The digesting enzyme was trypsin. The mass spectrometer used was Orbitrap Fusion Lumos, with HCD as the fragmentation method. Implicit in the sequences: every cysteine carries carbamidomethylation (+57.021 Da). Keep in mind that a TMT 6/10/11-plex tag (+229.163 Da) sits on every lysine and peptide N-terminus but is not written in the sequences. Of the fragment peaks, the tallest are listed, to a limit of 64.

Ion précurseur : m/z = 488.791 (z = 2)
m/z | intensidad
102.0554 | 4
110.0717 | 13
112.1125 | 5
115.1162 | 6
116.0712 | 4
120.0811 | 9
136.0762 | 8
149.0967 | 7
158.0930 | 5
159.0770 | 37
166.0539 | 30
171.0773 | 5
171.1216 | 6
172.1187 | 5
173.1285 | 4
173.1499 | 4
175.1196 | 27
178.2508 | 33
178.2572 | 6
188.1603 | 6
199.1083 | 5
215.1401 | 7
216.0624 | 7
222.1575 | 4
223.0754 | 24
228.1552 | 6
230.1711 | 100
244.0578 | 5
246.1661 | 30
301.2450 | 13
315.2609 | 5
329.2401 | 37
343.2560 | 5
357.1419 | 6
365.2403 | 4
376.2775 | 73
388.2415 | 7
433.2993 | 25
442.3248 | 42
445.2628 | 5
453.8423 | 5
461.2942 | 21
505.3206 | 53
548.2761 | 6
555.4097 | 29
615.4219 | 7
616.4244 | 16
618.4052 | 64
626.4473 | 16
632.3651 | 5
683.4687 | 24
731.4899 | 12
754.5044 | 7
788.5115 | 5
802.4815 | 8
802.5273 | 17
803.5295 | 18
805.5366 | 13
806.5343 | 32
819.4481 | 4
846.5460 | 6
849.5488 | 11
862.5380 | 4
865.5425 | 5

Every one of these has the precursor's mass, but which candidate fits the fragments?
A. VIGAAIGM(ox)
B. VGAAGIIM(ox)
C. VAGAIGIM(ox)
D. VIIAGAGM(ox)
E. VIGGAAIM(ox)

Option: D; peptide: VIIAGAGM(ox). The counts of b and y ions that match are 5 for A, 2 for B, 2 for C, 8 for D and 3 for E.

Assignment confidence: 0.99
Marked peaks: 102.06 y1-CH4SO, 159.08 y2-CH4SO, 166.05 y1, 223.08 y2, 230.17 tag ion, 301.25 a1, 329.24 b1, 442.32 b2, 555.41 b3, 626.45 b4, 683.47 b5, 754.50 b6